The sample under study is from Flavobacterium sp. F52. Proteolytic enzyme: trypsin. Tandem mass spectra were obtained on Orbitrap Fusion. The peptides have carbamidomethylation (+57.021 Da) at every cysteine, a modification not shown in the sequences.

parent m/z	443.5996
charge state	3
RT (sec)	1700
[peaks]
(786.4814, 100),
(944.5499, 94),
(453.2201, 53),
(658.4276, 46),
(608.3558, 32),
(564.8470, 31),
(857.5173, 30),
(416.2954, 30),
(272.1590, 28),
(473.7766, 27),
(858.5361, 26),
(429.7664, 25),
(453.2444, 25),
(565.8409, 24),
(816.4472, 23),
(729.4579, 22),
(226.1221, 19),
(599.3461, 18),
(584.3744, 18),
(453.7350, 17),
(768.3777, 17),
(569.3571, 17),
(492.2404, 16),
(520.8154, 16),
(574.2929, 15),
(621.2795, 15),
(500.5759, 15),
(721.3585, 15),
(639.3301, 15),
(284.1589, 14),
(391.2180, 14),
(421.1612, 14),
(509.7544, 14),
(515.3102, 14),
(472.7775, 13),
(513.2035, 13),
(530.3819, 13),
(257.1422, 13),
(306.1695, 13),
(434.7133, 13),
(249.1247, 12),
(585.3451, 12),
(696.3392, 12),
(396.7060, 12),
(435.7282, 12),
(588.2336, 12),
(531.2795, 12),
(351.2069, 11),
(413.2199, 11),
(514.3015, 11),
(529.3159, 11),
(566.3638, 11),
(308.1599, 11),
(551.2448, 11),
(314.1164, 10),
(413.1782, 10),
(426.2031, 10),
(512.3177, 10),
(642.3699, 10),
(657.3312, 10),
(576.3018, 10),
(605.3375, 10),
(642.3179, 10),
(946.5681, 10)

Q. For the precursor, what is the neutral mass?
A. 1327.777 Da [(m/z − 1.00728) × 3].

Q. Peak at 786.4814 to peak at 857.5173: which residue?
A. Peak-to-peak difference 71.0359; matches alanine (A), residue mass 71.0371.

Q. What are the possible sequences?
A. LSALSAGAEIIRK
Match probability: 99%

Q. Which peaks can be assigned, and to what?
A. 272.1590 b3, 416.2954 y3, 472.7775 y9(2+), 512.3177 internal EIIR, 529.3159 y10(2+), 599.3461 y12-H2O(2+), 608.3558 y12(2+), 658.4276 y5, 729.4579 y6, 786.4814 y7, 857.5173 y8, 944.5499 y9

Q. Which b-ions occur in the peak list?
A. b3.